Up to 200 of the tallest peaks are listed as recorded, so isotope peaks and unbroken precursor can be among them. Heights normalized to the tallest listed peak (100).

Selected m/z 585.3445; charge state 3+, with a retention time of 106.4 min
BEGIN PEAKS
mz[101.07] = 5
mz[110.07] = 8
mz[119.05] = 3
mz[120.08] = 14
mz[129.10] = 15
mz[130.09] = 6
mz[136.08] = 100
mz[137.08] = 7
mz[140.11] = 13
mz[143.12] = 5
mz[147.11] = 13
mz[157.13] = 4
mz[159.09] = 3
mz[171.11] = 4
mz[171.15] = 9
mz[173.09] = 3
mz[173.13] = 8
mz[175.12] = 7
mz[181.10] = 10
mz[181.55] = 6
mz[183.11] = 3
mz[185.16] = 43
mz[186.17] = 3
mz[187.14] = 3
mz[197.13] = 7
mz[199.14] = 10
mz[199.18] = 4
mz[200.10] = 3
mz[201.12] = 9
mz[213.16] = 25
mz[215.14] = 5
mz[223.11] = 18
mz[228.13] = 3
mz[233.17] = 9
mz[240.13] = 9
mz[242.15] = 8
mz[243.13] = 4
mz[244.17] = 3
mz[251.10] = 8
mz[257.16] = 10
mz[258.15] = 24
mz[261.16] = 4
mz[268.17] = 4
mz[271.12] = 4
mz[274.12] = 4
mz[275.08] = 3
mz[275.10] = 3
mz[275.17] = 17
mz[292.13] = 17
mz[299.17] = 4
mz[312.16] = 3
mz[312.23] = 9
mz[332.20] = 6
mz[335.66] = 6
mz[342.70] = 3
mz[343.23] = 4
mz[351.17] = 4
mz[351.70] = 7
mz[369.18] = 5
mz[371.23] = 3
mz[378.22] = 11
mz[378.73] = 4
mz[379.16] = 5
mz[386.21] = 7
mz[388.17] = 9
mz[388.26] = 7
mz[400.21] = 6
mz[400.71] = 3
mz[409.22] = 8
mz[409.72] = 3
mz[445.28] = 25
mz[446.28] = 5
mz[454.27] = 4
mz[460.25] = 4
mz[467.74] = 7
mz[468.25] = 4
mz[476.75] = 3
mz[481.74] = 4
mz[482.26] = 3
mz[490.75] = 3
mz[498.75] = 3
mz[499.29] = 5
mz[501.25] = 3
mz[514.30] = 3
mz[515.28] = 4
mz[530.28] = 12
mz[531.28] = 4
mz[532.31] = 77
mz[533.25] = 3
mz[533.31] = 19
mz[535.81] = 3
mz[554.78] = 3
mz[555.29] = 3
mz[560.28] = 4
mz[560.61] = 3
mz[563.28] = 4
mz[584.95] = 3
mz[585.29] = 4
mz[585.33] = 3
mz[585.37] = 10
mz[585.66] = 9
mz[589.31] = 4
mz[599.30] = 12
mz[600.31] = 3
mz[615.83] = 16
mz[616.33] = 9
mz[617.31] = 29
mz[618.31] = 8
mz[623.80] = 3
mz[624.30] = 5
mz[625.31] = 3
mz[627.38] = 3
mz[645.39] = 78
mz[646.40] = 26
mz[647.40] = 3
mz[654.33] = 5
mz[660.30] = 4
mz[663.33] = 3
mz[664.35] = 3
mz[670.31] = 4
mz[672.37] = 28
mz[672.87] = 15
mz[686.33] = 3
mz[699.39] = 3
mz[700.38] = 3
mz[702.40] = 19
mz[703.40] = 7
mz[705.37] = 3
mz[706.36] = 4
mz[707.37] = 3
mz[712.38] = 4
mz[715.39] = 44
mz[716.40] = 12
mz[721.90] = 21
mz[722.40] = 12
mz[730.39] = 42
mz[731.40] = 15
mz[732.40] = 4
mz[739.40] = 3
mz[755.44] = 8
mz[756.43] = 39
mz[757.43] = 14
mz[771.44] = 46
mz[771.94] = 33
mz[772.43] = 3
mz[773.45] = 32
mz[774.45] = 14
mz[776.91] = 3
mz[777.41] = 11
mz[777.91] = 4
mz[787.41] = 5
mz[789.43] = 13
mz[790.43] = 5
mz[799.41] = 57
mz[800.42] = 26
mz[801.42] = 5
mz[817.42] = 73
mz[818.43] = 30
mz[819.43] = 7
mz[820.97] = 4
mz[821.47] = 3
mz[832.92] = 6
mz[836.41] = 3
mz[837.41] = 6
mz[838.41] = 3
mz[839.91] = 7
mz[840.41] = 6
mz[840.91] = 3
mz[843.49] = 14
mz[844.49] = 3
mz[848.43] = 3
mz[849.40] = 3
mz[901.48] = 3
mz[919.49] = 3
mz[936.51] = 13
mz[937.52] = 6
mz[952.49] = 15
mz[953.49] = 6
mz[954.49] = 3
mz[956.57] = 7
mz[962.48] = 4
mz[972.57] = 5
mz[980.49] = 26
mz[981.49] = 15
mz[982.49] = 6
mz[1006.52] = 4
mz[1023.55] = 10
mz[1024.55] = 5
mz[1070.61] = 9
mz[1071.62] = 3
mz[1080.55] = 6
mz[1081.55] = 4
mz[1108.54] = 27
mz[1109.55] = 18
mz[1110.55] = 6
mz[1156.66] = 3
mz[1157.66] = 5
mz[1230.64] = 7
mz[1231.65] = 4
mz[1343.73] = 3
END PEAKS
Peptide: LVVVLC[Carbamidomethyl]NLKPQK[Propionyl]MR
Reliability: highly likely, 85%
Mass error: +0.6 ppm | Share of listed intensity explained: 19% | Bond coverage: 10 of 13 | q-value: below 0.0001 | Source protein: Tyrosine--tRNA ligase, cytoplasmic (YARS1, P54577) | Location: 419-432 | Species: Homo sapiens | Precursor neutral mass: 1753.012 Da | Order taken from the database: P10-M13
Matched peaks: 101.07 is Q immonium, 175.12 is y1, 185.16 is a2, 186.17 is a2 isotope, 213.16 is b2, 312.23 is b3, 535.81 is y8^2+, 615.83 is y9^2+, 616.33 is y9^2+ isotope, 672.37 is y10^2+, 672.87 is y10^2+ isotope, 715.39 is y5, 716.40 is y5 isotope, 721.90 is y11^2+, 722.40 is y11^2+ isotope, 771.44 is y12^2+, 771.94 is y12^2+ isotope, 820.97 is y13^2+, 821.47 is y13^2+ isotope, 843.49 is y6, 844.49 is y6 isotope, 956.57 is y7, 1070.61 is y8, 1071.62 is y8 isotope, 1230.64 is y9, 1231.65 is y9 isotope, 1343.73 is y10

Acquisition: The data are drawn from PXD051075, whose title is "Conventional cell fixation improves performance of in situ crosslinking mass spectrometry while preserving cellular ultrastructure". The study's record names Escherichia coli and Homo sapiens. Sample details: strain: A549; material: cells; treatment: no fixation; dose: 1 mM labeling reagent; time: 30 min labeling; medium: Ham's F-12K with 10% FBS. Digested with trypsin. Tandem mass spectra were obtained on Orbitrap Eclipse by means of HCD fragmentation.